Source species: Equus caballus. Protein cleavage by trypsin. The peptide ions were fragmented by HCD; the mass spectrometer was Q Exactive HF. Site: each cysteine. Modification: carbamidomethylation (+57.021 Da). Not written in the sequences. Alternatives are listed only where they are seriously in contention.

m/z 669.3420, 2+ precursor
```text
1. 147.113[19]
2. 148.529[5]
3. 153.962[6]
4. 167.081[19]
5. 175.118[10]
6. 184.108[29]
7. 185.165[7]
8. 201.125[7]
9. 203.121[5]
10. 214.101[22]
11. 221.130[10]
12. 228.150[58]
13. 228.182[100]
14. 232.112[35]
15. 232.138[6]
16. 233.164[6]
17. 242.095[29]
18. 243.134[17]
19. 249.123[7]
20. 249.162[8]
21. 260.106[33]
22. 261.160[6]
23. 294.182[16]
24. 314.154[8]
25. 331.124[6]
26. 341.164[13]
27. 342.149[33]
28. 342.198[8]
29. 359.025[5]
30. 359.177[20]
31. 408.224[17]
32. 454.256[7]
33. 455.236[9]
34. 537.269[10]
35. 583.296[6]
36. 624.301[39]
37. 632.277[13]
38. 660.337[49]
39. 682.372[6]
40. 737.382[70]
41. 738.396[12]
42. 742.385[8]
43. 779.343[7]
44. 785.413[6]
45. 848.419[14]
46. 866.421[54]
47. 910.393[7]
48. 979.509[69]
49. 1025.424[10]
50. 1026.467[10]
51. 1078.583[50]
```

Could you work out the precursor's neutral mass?
Subtract 1.00728 from the m/z and multiply the result by 2: 1336.669 Da.

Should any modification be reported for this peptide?
Nope.

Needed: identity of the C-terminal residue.
Lysine (K).

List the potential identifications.
QMVLELSENFK, probability 99%

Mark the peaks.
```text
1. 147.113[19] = y1
2. 148.529[5] = unknown
3. 153.962[6] = unknown
4. 167.081[19] = unknown
5. 175.118[10] = unknown
6. 184.108[29] = unknown
7. 185.165[7] = unknown
8. 201.125[7] = internal-LS
9. 203.121[5] = unknown
10. 214.101[22] = unknown
11. 221.130[10] = unknown
12. 228.150[58] = unknown
13. 228.182[100] = unknown
14. 232.112[35] = a2
15. 232.138[6] = unknown
16. 233.164[6] = unknown
17. 242.095[29] = b2-H2O
18. 243.134[17] = internal-LE
19. 249.123[7] = unknown
20. 249.162[8] = unknown
21. 260.106[33] = b2
22. 261.160[6] = unknown
23. 294.182[16] = y2
24. 314.154[8] = unknown
25. 331.124[6] = internal-SEN
26. 341.164[13] = b3-H2O
27. 342.149[33] = b3-NH3
28. 342.198[8] = unknown
29. 359.025[5] = unknown
30. 359.177[20] = b3
31. 408.224[17] = y3
32. 454.256[7] = unknown
33. 455.236[9] = b4-NH3
34. 537.269[10] = y4
35. 583.296[6] = b5-H2O
36. 624.301[39] = y5
37. 632.277[13] = unknown
38. 660.337[49] = p-H2O++
39. 682.372[6] = unknown
40. 737.382[70] = y6
41. 738.396[12] = unknown
42. 742.385[8] = unknown
43. 779.343[7] = unknown
44. 785.413[6] = unknown
45. 848.419[14] = y7-H2O
46. 866.421[54] = y7
47. 910.393[7] = unknown
48. 979.509[69] = y8
49. 1025.424[10] = unknown
50. 1026.467[10] = unknown
51. 1078.583[50] = y9
```

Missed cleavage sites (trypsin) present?
Missed sites: 0.

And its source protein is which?
CMP-N-acetylneuraminate-beta-galactosamide-alpha-2,3-sialyltransferase 1 (ST3GAL1, F6Q8K7), residues 41 to 51.

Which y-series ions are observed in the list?
y1, y2, y3, y4, y5, y6, y7, y8 and y9.